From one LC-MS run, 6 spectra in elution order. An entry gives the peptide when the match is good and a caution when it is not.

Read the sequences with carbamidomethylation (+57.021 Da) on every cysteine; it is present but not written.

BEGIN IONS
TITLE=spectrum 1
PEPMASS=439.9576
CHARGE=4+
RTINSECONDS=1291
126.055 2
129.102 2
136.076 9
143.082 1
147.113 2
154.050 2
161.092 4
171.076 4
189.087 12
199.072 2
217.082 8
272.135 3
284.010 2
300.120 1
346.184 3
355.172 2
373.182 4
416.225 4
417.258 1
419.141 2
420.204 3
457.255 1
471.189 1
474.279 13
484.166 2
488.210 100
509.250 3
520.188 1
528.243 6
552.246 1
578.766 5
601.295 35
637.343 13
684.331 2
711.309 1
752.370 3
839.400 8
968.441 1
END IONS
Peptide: RDTDITSESDYGNRK
Est. probability: 99%
Other contenders: none found
Peak identities: y1 147.113; y3 417.258; y4 474.279; y5 637.343; y6 752.370; y7 839.400; y7 2+ 420.204; y8 968.441; y9 2+ 528.243; y10 2+ 578.766; b2 272.135; b3 373.182; b4 488.210; b5 601.295; y1-H2O 129.102; y4-NH3 457.255; b3-H2O 355.172; b4-NH3 471.189; b6-H2O 684.331; internal-TS-CO 161.092; internal-TS-H2O 171.076; internal-TS 189.087; internal-DT-H2O 199.072; internal-DT 217.082; internal-SESD 419.141; imm Y 136.076

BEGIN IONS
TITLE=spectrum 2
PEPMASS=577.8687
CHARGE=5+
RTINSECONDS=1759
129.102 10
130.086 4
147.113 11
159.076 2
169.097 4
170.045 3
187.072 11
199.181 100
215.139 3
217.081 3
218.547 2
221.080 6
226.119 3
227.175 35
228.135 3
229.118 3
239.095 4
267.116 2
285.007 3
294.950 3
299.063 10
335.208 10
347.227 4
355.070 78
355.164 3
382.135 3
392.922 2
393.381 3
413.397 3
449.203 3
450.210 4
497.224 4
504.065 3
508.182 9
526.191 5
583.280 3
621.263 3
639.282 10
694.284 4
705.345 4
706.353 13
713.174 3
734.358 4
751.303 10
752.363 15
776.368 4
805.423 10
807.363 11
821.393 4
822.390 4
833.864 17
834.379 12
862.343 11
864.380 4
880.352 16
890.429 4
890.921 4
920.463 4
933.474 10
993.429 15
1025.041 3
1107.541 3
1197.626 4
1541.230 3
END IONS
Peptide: ILEDHGSPAGEIDDEDKDKDETETVK
Est. probability: 90%
Other contenders: none found
Peak identities: y1 147.113; y3 347.227; y6 706.353; y7 821.393; y13 2+ 776.368; y14 2+ 833.864; b2 227.175; b7 752.363; b9 920.463; y1-H2O 129.102; y1-NH3 130.086; b7-H2O 734.358; a2 199.181; internal-PAG 226.119; internal-PAGE 355.164; internal-EDH 382.135; y7 isotope 822.390

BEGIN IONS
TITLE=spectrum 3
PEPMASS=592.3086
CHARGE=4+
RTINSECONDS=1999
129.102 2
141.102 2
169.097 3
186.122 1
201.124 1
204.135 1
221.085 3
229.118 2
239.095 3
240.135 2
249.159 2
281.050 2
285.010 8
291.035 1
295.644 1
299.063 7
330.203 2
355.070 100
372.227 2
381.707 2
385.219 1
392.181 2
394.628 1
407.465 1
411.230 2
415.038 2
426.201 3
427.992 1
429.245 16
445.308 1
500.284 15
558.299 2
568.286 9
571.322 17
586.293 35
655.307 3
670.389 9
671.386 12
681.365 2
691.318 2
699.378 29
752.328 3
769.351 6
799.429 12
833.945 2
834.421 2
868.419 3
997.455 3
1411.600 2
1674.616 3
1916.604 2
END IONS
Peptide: RVENSIPAAGETQNVEVAAGPAGK via the M+1 peak
Est. probability: 90%
Other contenders: none found
Peak identities: y2 204.135; y4 372.227; y5 429.245; y6 500.284; y7 571.322; y8 670.389; y9 799.429; b3 385.219; b5 586.293; b6 699.378; y1-H2O 129.102; y2-H2O 186.122; b5-H2O 568.286; b6-H2O 681.365; a5 558.299; a6 671.386; internal-PA-CO 141.102; internal-PA 169.097; internal-SI 201.124; internal-VE 229.118; internal-PAA 240.135; internal-PAAGE 426.201

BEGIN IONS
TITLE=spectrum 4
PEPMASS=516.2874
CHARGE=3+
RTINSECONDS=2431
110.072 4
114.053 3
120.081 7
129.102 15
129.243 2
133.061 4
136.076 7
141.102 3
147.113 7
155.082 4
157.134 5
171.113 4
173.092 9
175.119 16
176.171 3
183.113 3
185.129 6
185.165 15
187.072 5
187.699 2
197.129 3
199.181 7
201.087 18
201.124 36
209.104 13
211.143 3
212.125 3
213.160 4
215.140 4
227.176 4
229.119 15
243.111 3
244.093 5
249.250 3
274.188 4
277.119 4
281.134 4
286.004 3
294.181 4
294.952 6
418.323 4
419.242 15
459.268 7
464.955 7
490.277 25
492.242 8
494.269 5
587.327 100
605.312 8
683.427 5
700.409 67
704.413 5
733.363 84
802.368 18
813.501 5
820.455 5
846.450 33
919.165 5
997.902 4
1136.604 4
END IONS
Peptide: HAPLADQILAGNAVR via the M+1 peak
Est. probability: 90%
Other contenders: none found
Peak identities: y1 175.119; y2 274.188; y4 459.268; y6 587.327; y7 700.409; y8 813.501; b2 209.104; b4 419.242; b5 490.277; b7 733.363; b8 846.450; internal-LA-CO 157.134; internal-AV 171.113; internal-LA 185.129; internal-AD 187.072; internal-IL-CO 199.181; internal-PL 211.143; internal-IL 227.176; internal-AGN 243.111; internal-DQ 244.093; imm H 110.072

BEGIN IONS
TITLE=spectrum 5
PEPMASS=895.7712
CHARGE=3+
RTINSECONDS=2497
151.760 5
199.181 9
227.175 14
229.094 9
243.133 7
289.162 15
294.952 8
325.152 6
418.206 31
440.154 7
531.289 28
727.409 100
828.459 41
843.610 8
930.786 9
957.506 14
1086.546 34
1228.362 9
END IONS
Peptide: IIEDGDGAGAGTTVNNLEETPVIENR via the M+1 peak
Est. probability: 90%
Other contenders: none found
Peak identities: y2 289.162; y3 418.206; y4 531.289; y6 727.409; y7 828.459; y8 957.506; y9 1086.546; b2 227.175; a2 199.181; internal-NN 229.094; internal-IE 243.133

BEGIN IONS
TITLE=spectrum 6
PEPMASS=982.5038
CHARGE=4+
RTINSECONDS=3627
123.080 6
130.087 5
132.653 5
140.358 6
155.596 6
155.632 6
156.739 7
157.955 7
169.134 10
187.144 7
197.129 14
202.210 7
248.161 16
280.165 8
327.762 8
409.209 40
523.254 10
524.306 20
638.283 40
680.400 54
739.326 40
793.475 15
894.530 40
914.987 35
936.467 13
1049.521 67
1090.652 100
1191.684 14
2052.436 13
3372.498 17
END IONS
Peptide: REDYFGITNLVEHPAQLNPPVDNDTPVTLGVYLTK via the M+1 peak
Est. probability: 60%
Other contenders: none found
Peak identities: y2 248.161; y4 524.306; y6 680.400; y7 793.475; y8 894.530; y10 1090.652; y11 1191.684; y17 2+ 914.987; b18 2+ 1049.521; y1-NH3 130.087; internal-PV-CO 169.134; internal-PV 197.129; internal-PPVD 409.209; internal-PPVDN 523.254; internal-PPVDND 638.283

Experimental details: Species of origin: Homo sapiens. enzyme=trypsin. Fragmentation was done with HCD.